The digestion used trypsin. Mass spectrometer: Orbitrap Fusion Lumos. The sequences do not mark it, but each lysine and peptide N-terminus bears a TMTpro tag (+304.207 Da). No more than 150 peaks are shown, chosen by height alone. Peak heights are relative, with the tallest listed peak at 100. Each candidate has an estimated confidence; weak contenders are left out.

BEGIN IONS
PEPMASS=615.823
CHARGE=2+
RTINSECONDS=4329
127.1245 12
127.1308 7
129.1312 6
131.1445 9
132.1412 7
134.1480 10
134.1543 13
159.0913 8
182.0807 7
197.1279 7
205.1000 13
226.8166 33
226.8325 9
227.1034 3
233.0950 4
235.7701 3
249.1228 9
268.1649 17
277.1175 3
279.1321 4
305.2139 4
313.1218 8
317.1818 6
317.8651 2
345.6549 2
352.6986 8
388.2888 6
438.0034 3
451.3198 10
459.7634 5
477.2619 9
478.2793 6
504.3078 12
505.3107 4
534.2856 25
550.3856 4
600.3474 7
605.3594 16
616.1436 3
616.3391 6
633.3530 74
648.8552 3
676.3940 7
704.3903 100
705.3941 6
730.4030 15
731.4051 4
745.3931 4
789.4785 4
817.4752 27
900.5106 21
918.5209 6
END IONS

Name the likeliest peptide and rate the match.
GDGVALTMY
Posterior probability: 0.99
Alternative assignments: nothing close

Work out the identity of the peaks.
127.1245 reporter ion, 127.1308 reporter ion, 129.1312 reporter ion, 131.1445 reporter ion, 132.1412 reporter ion, 134.1480 reporter ion, 134.1543 reporter ion, 182.0807 y(1), 205.1000 internal TM-CO, 233.0950 internal TM, 305.2139 tag ion, 313.1218 y(2), 477.2619 b(2), 534.2856 b(3), 605.3594 a(4), 633.3530 b(4), 676.3940 a(5), 704.3903 b(5), 705.3941 b(5)+i, 789.4785 a(6), 817.4752 b(6), 900.5106 b(7)-H2O, 918.5209 b(7)

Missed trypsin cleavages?
Zero missed sites.